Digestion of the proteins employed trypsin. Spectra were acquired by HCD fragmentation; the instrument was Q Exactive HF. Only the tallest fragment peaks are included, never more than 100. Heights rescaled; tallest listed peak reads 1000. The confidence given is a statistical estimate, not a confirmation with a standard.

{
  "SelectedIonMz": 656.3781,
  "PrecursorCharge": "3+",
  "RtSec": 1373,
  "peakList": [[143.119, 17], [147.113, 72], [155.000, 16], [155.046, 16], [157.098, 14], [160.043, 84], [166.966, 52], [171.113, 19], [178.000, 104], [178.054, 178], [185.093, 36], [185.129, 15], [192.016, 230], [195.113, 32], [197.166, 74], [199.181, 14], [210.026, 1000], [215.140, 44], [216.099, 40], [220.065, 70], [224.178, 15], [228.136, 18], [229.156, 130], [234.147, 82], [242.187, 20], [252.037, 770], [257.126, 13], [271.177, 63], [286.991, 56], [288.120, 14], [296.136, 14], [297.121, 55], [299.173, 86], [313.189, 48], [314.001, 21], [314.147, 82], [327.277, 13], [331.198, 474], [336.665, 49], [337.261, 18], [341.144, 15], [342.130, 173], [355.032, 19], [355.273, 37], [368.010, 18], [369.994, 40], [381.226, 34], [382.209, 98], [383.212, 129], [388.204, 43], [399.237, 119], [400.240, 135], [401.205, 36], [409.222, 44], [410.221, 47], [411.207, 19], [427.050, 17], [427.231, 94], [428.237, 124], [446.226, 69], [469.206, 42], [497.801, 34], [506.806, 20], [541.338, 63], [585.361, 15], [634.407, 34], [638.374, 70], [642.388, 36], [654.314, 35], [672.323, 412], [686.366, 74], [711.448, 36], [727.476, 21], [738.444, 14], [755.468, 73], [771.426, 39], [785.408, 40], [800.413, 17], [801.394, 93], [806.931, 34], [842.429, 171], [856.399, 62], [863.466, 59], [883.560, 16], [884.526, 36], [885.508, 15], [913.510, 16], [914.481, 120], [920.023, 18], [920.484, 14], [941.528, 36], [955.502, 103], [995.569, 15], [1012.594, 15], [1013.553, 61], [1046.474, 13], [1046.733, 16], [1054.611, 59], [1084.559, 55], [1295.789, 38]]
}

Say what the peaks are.
147.113 [y1], 234.147 [y2], 331.198 [y3], 446.226 [y4], 672.323 [y6], 336.665 [y6(2+)], 785.408 [y7], 842.429 [y8], 955.502 [y9], 1084.559 [y10], 806.931 [y15(2+)], 863.466 [y16(2+)], 920.023 [y17(2+)], 242.187 [b2], 355.273 [b3], 585.361 [b5], 642.388 [b6], 755.468 [b7], 883.560 [b8], 1012.594 [b9], 506.806 [b9(2+)], 1295.789 [b12], 313.189 [y3-H2O], 157.098 [y3-H2O(2+)], 654.314 [y6-H2O], 224.178 [b2-H2O], 337.261 [b3-H2O], 738.444 [b7-NH3], 995.569 [b9-NH3], 497.801 [b9-H2O(2+)], 327.277 [a3], 727.476 [a7], 288.120 [internal TEG], 342.130 [internal PED], 401.205 [internal LTEG]

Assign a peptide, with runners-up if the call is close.
KLLTEGLKELGLPEDPSK
Assignment confidence: good, 90%

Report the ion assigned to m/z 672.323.
The peak at m/z 672.323 is y6: the last 6 residues (PEDPSK), charge 1+.